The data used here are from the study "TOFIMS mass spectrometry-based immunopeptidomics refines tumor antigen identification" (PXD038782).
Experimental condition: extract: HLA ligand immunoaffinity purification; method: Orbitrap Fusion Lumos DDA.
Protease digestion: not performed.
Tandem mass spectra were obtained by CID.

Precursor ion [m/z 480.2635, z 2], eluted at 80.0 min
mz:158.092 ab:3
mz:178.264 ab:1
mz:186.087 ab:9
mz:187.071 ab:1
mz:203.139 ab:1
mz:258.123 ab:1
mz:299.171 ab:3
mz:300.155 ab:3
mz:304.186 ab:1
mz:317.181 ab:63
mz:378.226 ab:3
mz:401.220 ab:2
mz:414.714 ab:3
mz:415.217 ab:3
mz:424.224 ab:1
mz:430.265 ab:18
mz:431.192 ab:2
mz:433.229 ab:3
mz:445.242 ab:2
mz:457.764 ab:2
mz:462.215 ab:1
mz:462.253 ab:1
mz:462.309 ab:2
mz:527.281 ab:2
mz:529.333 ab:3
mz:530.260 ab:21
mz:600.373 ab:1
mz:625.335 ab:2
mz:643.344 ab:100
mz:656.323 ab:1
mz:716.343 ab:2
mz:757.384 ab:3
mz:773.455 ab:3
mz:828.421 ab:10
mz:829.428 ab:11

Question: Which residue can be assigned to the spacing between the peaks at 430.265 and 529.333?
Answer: The peaks are 99.068 apart, matching valine (V) with residue mass 99.068.

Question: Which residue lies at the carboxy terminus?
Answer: The residue is leucine or isoleucine (L/I).

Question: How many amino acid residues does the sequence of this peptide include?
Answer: The peptide is 9 residues long.

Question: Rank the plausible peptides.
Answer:
* DAPFVINAI, firm, 99%

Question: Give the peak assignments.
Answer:
NA-CO internal	158.092
NA internal	186.087
b(2)+	187.071
y(2)+	203.139
y(3)-H2O+	299.171
y(3)-NH3+	300.155
y(3)+	317.181
y(4)+	430.265
b(4)+	431.192
y(5)+	529.333
b(5)+	530.260
b(6)-H2O+	625.335
b(6)+	643.344
b(7)+	757.384
y(7)+	773.455
b(8)+	828.421

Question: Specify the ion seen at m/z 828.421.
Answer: mz=828.421; ion=b(8)+; description=the first 8 residues (DAPFVINA), charge 1+

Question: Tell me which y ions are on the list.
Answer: y2, y3, y4, y5 and y7.

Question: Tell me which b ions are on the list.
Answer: b2, b4, b5, b6, b7 and b8.

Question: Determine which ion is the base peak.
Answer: The signal at m/z 643.344 corresponds to b(6)+, namely the first 6 residues (DAPFVI), charge 1+.